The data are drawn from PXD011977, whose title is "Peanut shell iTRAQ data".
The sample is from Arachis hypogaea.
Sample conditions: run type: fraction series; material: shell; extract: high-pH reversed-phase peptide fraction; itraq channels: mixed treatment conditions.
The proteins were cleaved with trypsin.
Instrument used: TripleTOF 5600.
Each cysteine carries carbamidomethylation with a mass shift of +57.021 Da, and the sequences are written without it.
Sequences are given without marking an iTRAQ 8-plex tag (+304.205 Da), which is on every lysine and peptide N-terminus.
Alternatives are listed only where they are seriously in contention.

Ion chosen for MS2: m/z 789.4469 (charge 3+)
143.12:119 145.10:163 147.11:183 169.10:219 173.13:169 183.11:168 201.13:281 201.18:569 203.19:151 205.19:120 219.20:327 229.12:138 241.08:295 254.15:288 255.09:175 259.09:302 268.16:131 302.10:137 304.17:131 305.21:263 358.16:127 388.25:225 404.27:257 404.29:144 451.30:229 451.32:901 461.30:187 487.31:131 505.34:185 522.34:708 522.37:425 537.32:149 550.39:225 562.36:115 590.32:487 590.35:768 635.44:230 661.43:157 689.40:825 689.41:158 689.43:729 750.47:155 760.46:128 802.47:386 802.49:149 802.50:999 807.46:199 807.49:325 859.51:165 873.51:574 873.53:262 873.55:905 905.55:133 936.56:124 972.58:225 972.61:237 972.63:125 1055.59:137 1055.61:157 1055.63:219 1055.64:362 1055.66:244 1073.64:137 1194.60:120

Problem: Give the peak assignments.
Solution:
802.50	b5
451.32	y1
590.35	b3
1055.64	b8-18
807.49	y5
305.21	intact tag
873.53	b6
972.61	b7
635.44	y3
461.30	b2
505.34	y2-17
689.41	b4
750.47	y4
302.10	internal EGD
1073.64	b8
358.16	internal VEE
1194.60	y8
562.36	a3

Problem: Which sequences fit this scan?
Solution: VGEVIAVTVEEEGDIAK
Reliability: 0.99

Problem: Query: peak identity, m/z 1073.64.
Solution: The ion at m/z 1073.64 is b8, corresponding to the first 8 residues (VGEVIAVT), charge 1+.

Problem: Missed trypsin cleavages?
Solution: It has none.